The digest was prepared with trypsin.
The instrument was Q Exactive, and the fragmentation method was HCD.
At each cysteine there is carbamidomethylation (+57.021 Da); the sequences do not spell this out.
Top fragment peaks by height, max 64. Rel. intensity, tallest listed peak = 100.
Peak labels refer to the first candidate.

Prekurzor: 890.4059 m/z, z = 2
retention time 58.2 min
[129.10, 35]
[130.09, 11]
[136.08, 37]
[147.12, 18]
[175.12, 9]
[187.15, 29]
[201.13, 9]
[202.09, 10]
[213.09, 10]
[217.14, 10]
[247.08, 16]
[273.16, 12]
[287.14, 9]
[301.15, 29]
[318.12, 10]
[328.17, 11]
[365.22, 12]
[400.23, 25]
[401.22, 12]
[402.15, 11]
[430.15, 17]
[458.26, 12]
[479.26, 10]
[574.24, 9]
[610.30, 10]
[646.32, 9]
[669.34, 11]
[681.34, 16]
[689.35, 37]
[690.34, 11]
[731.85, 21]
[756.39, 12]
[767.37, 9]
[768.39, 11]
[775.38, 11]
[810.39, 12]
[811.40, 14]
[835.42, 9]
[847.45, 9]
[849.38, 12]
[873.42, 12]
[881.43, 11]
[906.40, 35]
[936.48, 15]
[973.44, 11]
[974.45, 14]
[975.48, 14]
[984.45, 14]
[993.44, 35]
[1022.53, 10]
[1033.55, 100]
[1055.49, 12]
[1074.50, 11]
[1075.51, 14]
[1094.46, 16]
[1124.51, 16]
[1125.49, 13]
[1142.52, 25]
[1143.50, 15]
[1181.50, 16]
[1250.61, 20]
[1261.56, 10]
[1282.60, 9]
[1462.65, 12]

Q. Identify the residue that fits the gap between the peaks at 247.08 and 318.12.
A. The step is 71.04; alanine (A) has residue mass 71.04 and matches it.

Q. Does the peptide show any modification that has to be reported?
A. Modifications to report: none.

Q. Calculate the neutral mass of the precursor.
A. Neutral mass: 1778.797 Da; formula: (m/z − 1.00728) × 2.

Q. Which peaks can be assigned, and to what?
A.
- y1-H2O, 129.10
- y1-NH3, 130.09
- Imm-Y, 136.08
- y1, 147.12
- b2, 247.08
- b3, 318.12
- internal PPAV, 365.22
- internal PDGC, 430.15
- y5, 669.34
- y13^2, 731.85
- y14^2, 767.37
- y6, 768.39
- y8, 936.48
- y9, 1033.55
- y11, 1250.61

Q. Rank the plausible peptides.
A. MDAPDGCPPAVYEVMK
Estimated probability: 0.99